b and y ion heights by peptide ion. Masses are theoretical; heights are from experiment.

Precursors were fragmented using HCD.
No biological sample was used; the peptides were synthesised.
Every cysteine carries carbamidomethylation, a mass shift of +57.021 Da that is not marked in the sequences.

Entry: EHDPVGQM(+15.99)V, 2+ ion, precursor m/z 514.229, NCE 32
- 118.086 [9%] "y1+"
- 265.122 [75%] "y2+"
- 267.109 [67%] "b2+"
- 289.632 [2%] "b5++"
- 318.143 [5%] "b6++"
- 382.136 [81%] "b3+"
- 450.202 [7%] "y4+"
- 455.690 [13%] "b8++"
- 479.188 [16%] "b4+"
- 578.257 [60%] "b5+"
- 635.278 [30%] "b6+"
- 646.323 [3%] "y6+"
- 763.337 [100%] "b7+"
- 910.372 [14%] "b8+"

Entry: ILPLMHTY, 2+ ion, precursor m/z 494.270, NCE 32
- 182.081 [100%] "y1+"
- 227.175 [33%] "b2+"
- 283.129 [27%] "y2+"
- 381.186 [60%] "y6++"
- 420.188 [34%] "y3+"
- 437.728 [15%] "y7++"
- 551.228 [21%] "y4+"
- 761.365 [50%] "y6+"
- 806.459 [24%] "b7+"

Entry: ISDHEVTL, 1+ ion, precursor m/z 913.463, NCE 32
- 233.150 [2%] "y2+"
- 453.209 [31%] "b4+"
- 582.252 [100%] "b5+"
- 598.320 [6%] "y5+"
- 681.320 [47%] "b6+"
- 713.346 [1%] "y6+"
- 782.368 [12%] "b7+"
- 800.378 [3%] "y7+"

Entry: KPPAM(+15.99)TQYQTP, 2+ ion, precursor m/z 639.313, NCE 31
- 116.071 [100%] "y1+"
- 217.118 [62%] "y2+"
- 226.155 [13%] "b2+"
- 345.177 [2%] "y3+"
- 385.697 [9%] "b7++"
- 394.245 [2%] "b4+"
- 467.229 [10%] "b8++"
- 531.258 [10%] "b9++"
- 541.280 [9%] "b5+"
- 581.782 [23%] "b10++"
- 770.387 [31%] "b7+"
- 933.450 [39%] "b8+"
- 1061.508 [35%] "b9+"
- 1162.556 [26%] "b10+"

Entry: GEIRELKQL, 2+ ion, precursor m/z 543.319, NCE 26
- 260.160 [31%] "y2+"
- 388.255 [8%] "y3+"
- 450.287 [31%] "y7++"
- 477.772 [100%] "b8++"
- 585.299 [8%] "b5+"
- 698.383 [31%] "b6+"
- 826.478 [100%] "b7+"